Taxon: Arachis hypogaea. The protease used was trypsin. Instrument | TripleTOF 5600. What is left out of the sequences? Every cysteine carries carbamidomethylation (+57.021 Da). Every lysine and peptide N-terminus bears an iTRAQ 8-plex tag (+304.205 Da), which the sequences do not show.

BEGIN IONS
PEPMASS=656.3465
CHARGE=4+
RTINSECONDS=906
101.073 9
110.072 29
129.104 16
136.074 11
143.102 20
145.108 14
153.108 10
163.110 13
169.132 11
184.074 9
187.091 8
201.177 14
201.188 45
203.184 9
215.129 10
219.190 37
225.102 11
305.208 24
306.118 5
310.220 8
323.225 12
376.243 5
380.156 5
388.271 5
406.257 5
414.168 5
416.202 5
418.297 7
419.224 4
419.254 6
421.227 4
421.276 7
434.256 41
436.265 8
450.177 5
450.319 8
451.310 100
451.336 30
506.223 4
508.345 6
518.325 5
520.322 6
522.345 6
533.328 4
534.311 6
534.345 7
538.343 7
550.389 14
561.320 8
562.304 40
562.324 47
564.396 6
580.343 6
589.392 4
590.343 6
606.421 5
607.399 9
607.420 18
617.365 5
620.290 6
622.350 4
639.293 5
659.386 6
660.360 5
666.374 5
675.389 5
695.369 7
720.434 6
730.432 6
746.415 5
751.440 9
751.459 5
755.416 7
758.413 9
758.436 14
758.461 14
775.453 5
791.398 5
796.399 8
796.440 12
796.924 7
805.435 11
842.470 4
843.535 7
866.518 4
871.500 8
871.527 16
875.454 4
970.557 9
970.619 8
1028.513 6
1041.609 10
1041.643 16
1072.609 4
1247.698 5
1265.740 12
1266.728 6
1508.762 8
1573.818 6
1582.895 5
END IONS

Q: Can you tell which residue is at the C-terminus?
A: The residue is lysine (K).

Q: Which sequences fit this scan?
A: EQPVIVAHSENTFDGSGVK (very strong, 99%)

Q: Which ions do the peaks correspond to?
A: immonium H (110.072), a1 (406.257), b1 (434.256), y1 (451.310), a2 (534.311), y2 (550.389), b2 (562.304), y3 (607.399), y5 (751.459), b4 (758.436), y12 2+ (791.398), b12-NH3 2+ (796.924), b12 2+ (805.435), b5 (871.527), b17-NH3 2+ (1028.513), b7 (1041.609), b9-H2O (1247.698), b9 (1265.740)

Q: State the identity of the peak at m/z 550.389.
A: m/z 550.389 is due to y2, that is, the last 2 residues (VK), charge 1+.

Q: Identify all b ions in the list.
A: b1, b2, b4, b5, b7, b9 and b12.